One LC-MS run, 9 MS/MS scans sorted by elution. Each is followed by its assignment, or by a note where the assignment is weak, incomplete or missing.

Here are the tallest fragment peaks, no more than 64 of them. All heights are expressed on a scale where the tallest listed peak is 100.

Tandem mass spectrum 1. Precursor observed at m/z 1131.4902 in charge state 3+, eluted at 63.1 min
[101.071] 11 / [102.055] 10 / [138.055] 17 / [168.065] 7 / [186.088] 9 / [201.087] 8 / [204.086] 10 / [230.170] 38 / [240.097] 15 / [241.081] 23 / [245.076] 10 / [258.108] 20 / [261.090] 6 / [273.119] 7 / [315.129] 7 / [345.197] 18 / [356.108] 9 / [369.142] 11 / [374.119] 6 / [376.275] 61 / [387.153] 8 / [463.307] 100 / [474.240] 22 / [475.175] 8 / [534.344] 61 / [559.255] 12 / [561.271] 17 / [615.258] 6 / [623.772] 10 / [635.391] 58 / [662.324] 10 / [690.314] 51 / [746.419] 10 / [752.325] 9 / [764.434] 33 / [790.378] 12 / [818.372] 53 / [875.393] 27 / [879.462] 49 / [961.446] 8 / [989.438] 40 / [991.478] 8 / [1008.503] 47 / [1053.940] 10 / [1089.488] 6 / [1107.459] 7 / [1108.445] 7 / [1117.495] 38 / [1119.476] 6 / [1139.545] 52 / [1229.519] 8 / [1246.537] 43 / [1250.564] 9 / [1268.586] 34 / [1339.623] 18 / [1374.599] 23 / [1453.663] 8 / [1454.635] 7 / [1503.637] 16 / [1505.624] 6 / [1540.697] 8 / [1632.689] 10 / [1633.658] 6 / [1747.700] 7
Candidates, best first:
1) (tmt)-DESEQGNQEQEEDSSNAEM(ox)EDETASK(tmt) isolated at M+2 [high, 85%]
Formula: C126[13C]8H210N34[15N]2O64S
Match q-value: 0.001
Precursor neutral mass: 3391.449 Da (M+2 peak)
Identified fragments: 376.275 [y1 +K(tmt)]; 463.307 [y2 +S]; 534.344 [y3 +A]; 635.391 [y4 +T]; 764.434 [y5 +E]; 879.462 [y6 +D]; 1008.503 [y7 +E]; 345.197 [b1 +(tmt)-D]; 474.240 [b2 +E]; 561.271 [b3 +S]; 690.314 [b4 +E]; 818.372 [b5 +Q]; 875.393 [b6 +G]; 989.438 [b7 +N]; 1117.495 [b8 +Q]; 1246.537 [b9 +E]; 1374.599 [b10 +Q]; 1503.637 [b11 +E]; 1632.689 [b12 +E]; 1747.700 [b13 +D]; 746.419 [y5-H2O]; 991.478 [y7-NH3]; 1229.519 [b9-NH3]; 662.324 [a4]; 790.378 [a5]; 961.446 [a7]; 186.088 [int. QG]; 201.087 [int. AE]; 240.097 [int. EQ-H2O]; 245.076 [int. ED]; 258.108 [int. EQ]; 273.119 [int. SNA]; 315.129 [int. EQG]; 356.108 [int. EED-H2O]; 369.142 [int. EQE-H2O]; 374.119 [int. EED]; 387.153 [int. EQE]; 101.071 [imm(Q)]; 102.055 [imm(E)]; 230.170 [intact tag]

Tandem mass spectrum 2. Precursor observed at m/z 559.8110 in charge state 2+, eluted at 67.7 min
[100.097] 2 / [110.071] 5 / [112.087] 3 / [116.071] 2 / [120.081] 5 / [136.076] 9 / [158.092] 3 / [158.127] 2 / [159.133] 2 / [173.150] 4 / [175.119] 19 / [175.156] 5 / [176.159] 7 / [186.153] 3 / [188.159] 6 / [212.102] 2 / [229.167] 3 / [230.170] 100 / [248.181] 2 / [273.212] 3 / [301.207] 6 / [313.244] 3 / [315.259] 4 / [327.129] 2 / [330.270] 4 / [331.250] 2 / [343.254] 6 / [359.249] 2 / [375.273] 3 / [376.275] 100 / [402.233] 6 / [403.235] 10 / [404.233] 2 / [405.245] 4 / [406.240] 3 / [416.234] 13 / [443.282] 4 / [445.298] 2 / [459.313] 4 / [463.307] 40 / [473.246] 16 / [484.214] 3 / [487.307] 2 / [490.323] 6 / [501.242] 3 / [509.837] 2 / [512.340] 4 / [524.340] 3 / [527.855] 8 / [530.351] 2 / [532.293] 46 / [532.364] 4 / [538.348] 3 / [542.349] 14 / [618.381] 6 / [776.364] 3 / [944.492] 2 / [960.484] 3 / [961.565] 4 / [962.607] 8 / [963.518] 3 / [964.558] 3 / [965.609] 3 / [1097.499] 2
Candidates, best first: no confident match
Precursor neutral mass: 1117.607 Da

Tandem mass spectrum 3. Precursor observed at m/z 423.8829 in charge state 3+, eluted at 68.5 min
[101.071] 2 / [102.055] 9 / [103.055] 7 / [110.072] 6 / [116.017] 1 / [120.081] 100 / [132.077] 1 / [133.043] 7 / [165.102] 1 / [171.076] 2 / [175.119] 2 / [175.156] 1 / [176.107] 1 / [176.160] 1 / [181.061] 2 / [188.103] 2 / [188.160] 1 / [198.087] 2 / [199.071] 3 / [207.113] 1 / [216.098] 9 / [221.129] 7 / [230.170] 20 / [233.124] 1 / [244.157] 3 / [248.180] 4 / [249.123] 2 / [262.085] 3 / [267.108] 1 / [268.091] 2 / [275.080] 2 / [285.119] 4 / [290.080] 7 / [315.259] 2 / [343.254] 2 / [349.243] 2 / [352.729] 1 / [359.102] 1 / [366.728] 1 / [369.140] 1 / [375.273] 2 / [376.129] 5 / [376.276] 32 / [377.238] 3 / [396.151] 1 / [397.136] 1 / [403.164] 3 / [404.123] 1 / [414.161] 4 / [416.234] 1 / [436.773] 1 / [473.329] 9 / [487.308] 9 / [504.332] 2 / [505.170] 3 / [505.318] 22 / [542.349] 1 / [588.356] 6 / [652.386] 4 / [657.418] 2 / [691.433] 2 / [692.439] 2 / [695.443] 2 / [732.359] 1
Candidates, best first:
1) TNC(cam)ELFEK(tmt) [very high, 99%]
Formula: C52[13C]4H89N12[15N]O18S
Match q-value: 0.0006
Precursor neutral mass: 1268.627 Da
Identified fragments: 376.276 [y1 +K(tmt)]; 505.318 [y2 +E]; 652.386 [y3 +F]; 216.098 [b2 +TN]; 376.129 [b3 +C(cam)]; 505.170 [b4 +E]; 487.308 [y2-H2O]; 244.157 [y2-H2O^2+]; 198.087 [b2-H2O]; 199.071 [b2-NH3]; 359.102 [b3-NH3]; 188.103 [a2]; 262.085 [int. C(cam)E-CO]; 275.080 [int. NC(cam)]; 290.080 [int. C(cam)E]; 403.164 [int. C(cam)EL]; 404.123 [int. NC(cam)E]; 102.055 [imm(E)]; 120.081 [imm(F)]; 133.043 [imm(C(cam))]; 230.170 [intact tag]

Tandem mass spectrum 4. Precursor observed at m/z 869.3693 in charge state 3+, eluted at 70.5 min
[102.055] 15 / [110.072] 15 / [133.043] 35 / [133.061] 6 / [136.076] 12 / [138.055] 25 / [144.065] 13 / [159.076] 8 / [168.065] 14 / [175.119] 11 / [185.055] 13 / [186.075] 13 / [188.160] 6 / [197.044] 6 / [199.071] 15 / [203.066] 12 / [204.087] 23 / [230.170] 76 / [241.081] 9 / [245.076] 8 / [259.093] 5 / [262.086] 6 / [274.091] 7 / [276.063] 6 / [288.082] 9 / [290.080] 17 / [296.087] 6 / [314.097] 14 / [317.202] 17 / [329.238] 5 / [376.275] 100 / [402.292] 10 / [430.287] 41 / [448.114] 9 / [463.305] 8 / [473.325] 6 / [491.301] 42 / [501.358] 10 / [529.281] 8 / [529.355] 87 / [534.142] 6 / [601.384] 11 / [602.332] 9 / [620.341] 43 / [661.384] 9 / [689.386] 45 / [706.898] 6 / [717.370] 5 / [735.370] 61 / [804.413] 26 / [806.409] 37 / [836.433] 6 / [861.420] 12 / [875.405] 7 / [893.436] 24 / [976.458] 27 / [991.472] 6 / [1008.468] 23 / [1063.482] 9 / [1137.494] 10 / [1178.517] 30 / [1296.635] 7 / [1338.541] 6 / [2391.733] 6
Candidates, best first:
1) (tmt)-SLVC(cam)N(deam)GDSDC(cam)EEDSADEDK(tmt) isolated at M+2 [high, 90%]
Formula: C96[13C]8H164N24[15N]2O47S2
Precursor neutral mass: 2605.086 Da (M+2 peak)
Identified fragments: 376.275 [y1 +K(tmt)]; 491.301 [y2 +D]; 620.341 [y3 +E]; 735.370 [y4 +D]; 806.409 [y5 +A]; 893.436 [y6 +S]; 1008.468 [y7 +D]; 1137.494 [y8 +E]; 317.202 [b1 +(tmt)-S]; 430.287 [b2 +L]; 529.355 [b3 +V]; 689.386 [b4 +C(cam)]; 804.413 [b5 +N(deam)]; 861.420 [b6 +G]; 976.458 [b7 +D]; 1063.482 [b8 +S]; 1178.517 [b9 +D]; 1338.541 [b10 +C(cam)]; 602.332 [y3-H2O]; 717.370 [y4-H2O]; 402.292 [a2]; 501.358 [a3]; 661.384 [a4]; 159.076 [int. SA]; 185.055 [int. DS-H2O]; 203.066 [int. DS]; 241.081 [int. EE-H2O]; 245.076 [int. ED]; 259.093 [int. EE]; 262.086 [int. C(cam)E-CO]; 276.063 [int. C(cam)N(deam)]; 288.082 [int. N(deam)GD]; 290.080 [int. C(cam)E]; 448.114 [int. C(cam)N(deam)GD]; 102.055 [imm(E)]; 133.043 [imm(C(cam))]; 230.170 [intact tag]

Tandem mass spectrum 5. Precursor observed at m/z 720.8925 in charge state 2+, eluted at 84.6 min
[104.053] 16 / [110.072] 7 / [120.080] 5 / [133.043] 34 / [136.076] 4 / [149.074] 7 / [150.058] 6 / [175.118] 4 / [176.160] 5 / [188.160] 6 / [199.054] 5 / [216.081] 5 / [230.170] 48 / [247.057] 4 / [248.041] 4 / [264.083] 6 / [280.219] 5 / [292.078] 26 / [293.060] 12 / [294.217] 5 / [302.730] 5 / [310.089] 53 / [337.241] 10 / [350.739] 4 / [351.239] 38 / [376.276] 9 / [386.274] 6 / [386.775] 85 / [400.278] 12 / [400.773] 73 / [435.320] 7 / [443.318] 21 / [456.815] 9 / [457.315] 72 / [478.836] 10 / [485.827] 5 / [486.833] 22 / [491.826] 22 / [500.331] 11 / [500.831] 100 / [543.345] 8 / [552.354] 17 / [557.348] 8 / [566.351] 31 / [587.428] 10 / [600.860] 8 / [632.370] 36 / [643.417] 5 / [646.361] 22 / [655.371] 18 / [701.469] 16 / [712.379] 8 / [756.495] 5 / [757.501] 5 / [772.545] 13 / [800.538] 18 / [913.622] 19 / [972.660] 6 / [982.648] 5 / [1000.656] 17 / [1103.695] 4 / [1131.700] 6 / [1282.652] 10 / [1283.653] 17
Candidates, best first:
1) (tmt)-K(tmt)NVLSMC(cam)M [very high, 99%]
Formula: C55[13C]8H111N13[15N]2O16S3
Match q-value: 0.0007
Precursor neutral mass: 1439.770 Da
Identified fragments: 150.058 [y1 +M]; 310.089 [y2 +C(cam)]; 587.428 [b1 +(tmt)-K(tmt)]; 701.469 [b2 +N]; 800.538 [b3 +V]; 913.622 [b4 +L]; 457.315 [b4^2+]; 1000.656 [b5 +S]; 500.831 [b5^2+]; 1131.700 [b6 +M]; 566.351 [b6^2+]; 646.361 [b7^2+ +C(cam)]; 292.078 [y2-H2O]; 982.648 [b5-H2O]; 491.826 [b5-H2O^2+]; 557.348 [b6-H2O^2+]; 772.545 [a3]; 972.660 [a5]; 1103.695 [a6]; 712.379 [p-NH3^2+]; 104.053 [imm(M)]; 133.043 [imm(C(cam))]; 230.170 [intact tag]

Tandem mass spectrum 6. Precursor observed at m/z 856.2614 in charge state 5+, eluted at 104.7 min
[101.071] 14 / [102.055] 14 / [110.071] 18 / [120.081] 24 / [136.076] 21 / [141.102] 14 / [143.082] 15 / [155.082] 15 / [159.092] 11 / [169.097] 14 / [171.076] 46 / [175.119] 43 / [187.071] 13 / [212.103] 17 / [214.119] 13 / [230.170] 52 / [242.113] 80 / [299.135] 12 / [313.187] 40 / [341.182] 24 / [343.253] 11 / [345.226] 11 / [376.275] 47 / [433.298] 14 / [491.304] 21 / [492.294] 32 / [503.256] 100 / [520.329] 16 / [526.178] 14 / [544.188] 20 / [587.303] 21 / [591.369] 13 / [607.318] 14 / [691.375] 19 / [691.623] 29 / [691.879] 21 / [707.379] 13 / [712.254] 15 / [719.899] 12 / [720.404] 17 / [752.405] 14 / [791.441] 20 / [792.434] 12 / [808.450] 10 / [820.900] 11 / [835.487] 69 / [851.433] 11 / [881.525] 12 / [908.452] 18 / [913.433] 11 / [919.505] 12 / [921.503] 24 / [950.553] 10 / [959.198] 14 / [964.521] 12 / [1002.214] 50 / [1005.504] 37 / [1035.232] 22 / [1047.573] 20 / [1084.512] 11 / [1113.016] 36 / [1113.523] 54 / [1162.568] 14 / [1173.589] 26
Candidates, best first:
1) (tmt)-LAQELRPQIQELLHSEHLGPNELEVPAPGGSSEDK(tmt) isolated at M+1 [high, 85%]
Formula: C181[13C]8H305N49[15N]2O61
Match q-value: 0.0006
Precursor neutral mass: 4276.271 Da (M+1 peak)
Identified fragments: 376.275 [y1 +K(tmt)]; 491.304 [y2 +D]; 707.379 [y4 +SE]; 851.433 [y6 +GS]; 908.452 [y7 +G]; 1005.504 [y8 +P]; 503.256 [y8^2+]; 1173.589 [y10 +PA]; 587.303 [y10^2+]; 343.253 [b1 +(tmt)-L]; 881.525 [b13^2+]; 921.503 [b22^3+]; 959.198 [b23^3+ +L]; 1002.214 [b24^3+ +E]; 1035.232 [b25^3+ +V]; 212.103 [int. PGG]; 299.135 [int. PGGS]; 101.071 [imm(Q)]; 102.055 [imm(E)]; 110.071 [imm(H)]; 230.170 [intact tag]

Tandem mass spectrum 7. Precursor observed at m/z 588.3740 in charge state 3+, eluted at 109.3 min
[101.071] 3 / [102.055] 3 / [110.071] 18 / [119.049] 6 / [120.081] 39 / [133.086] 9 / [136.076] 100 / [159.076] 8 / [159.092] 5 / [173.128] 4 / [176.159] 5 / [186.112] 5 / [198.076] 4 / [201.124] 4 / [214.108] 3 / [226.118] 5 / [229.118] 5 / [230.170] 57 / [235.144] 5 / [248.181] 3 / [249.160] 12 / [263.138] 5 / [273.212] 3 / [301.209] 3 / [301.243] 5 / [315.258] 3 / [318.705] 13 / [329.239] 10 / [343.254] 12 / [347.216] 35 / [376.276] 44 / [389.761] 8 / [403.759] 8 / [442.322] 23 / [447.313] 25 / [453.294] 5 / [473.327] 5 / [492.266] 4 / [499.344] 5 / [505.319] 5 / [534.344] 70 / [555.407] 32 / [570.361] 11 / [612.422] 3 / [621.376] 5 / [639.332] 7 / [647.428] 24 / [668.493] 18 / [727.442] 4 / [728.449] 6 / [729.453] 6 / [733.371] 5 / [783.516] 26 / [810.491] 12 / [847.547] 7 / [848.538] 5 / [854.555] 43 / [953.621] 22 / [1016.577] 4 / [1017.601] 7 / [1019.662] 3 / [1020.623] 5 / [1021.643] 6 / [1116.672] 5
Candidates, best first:
1) (tmt)-LVLLN(deam)AVYLSAK(tmt) [very high, 99%]
Formula: C78[13C]8H145N15[15N]2O21
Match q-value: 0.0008
Precursor neutral mass: 1762.100 Da
Identified fragments: 376.276 [y1 +K(tmt)]; 447.313 [y2 +A]; 534.344 [y3 +S]; 647.428 [y4 +L]; 810.491 [y5 +Y]; 343.254 [b1 +(tmt)-L]; 442.322 [b2 +V]; 555.407 [b3 +L]; 668.493 [b4 +L]; 783.516 [b5 +N(deam)]; 854.555 [b6 +A]; 953.621 [b7 +V]; 315.258 [a1]; 159.076 [int. SA]; 173.128 [int. LS-CO]; 201.124 [int. LS]; 229.118 [int. LN(deam)]; 235.144 [int. VY-CO]; 263.138 [int. VY]; 136.076 [imm(Y)]; 230.170 [intact tag]

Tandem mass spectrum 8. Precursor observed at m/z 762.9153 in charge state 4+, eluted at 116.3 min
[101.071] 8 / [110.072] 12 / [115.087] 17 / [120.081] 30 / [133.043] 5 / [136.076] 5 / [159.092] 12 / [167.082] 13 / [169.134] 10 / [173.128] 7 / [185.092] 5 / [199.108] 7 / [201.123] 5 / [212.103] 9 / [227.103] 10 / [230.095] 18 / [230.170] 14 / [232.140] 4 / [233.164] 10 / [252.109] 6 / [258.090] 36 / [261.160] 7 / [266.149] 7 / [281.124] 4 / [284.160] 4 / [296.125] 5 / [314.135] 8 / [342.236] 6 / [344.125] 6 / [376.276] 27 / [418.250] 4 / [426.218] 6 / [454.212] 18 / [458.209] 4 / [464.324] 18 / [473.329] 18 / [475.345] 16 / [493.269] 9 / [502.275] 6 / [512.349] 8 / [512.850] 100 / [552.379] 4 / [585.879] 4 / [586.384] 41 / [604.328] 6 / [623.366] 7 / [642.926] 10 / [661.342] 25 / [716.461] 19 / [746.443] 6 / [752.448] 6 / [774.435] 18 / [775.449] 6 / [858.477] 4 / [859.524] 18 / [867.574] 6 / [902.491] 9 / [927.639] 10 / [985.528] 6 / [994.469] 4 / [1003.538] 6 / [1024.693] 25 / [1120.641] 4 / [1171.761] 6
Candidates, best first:
1) (tmt)-STWGLQTVEALTFQHNFPTWVK(tmt) [high, 90%]
Formula: C138[13C]8H216N32[15N]2O37
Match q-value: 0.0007
Precursor neutral mass: 3047.632 Da
Identified fragments: 376.276 [y1 +K(tmt)]; 475.345 [y2 +V]; 859.524 [y5 +PTW]; 1120.641 [y7 +NF]; 418.250 [b2 +(tmt)-ST]; 604.328 [b3 +W]; 774.435 [b5 +GL]; 902.491 [b6 +Q]; 1003.538 [b7 +T]; 985.528 [b7-H2O]; 746.443 [a5]; 101.071 [imm(Q)]; 110.072 [imm(H)]; 120.081 [imm(F)]; 159.092 [imm(W)]; 230.170 [intact tag]

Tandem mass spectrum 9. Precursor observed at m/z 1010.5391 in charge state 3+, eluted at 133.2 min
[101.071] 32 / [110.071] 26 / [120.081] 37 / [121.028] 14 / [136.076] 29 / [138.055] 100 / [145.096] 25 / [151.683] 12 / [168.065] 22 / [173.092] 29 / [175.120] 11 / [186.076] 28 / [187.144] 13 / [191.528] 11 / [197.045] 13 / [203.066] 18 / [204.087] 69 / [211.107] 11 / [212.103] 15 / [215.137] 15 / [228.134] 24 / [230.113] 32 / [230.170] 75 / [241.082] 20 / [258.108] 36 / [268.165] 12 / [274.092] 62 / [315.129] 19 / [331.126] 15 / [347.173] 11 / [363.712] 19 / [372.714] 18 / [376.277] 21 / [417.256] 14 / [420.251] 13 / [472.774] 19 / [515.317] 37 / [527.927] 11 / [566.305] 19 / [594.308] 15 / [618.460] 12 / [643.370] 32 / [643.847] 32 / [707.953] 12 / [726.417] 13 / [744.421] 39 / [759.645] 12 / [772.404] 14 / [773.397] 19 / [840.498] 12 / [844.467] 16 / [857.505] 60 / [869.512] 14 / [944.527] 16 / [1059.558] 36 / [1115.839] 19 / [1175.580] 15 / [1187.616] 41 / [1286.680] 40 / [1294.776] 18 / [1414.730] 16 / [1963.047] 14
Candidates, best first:
1) (tmt)-WVQTLSDQVQEGVLNTQVTQELTAL [high, 90%]
Formula: C130[13C]4H218N33[15N]O45
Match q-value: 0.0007
Precursor neutral mass: 3028.595 Da
Identified fragments: 515.317 [b2 +(tmt)-WV]; 643.370 [b3 +Q]; 744.421 [b4 +T]; 857.505 [b5 +L]; 944.527 [b6 +S]; 1059.558 [b7 +D]; 1187.616 [b8 +Q]; 1286.680 [b9 +V]; 1414.730 [b10 +Q]; 726.417 [b4-H2O]; 315.129 [int. QEG]; 101.071 [imm(Q)]; 230.170 [intact tag]

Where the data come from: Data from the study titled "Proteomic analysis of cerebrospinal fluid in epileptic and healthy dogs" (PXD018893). Sample origin: Canis lupus familiaris. Cerebrospinal fluid proteomes of healthy dogs, dogs with idiopathic epilepsy with or without antiepileptic medication, and dogs with seizures due to structural brain abnormalities were compared. Individual samples were TMT-labelled and multiplexed with a pooled internal standard. Conditions of this sample: material: cerebrospinal fluid. Proteins were cut into peptides with trypsin. Analysis was carried out on Q Exactive Plus.